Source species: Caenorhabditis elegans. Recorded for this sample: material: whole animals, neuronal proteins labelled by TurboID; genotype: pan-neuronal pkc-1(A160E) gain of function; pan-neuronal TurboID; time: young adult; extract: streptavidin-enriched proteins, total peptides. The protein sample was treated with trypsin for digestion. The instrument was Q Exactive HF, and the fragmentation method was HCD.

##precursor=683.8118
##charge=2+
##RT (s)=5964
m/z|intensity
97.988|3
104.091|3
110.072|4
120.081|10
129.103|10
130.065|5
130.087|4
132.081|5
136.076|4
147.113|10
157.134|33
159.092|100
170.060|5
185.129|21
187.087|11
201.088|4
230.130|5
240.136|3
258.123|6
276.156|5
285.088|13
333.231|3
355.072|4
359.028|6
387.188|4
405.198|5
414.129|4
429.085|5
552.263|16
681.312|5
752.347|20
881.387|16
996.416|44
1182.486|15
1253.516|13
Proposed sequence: IAWN[Deamidated]EAEFEEK
Assignment confidence: 99%
Modifications: deamidation on N4; Molecular formula: C62H87N13O22; Matched intensity: 79%; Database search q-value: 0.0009; From protein: Methylcrotonoyl-CoA carboxylase subunit alpha, mitochondrial (mccc-1, O45430); Protein positions: 187-197; Organism: Caenorhabditis elegans; Order not shown by the fragments: I1-A2
Annotated peaks: 147.113 is y(1), 276.156 is y(2), 405.198 is y(3), 552.263 is y(4), 681.312 is y(5), 752.347 is y(6), 881.387 is y(7), 996.416 is y(8), 1182.486 is y(9), 185.129 is b(2), 129.103 is y(1)-H2O, 130.087 is y(1)-NH3, 387.188 is y(3)-H2O, 157.134 is a(2), 201.088 is int(EA), 230.130 is int(AW-CO), 258.123 is int(AW), 120.081 is imm. F, 159.092 is imm. W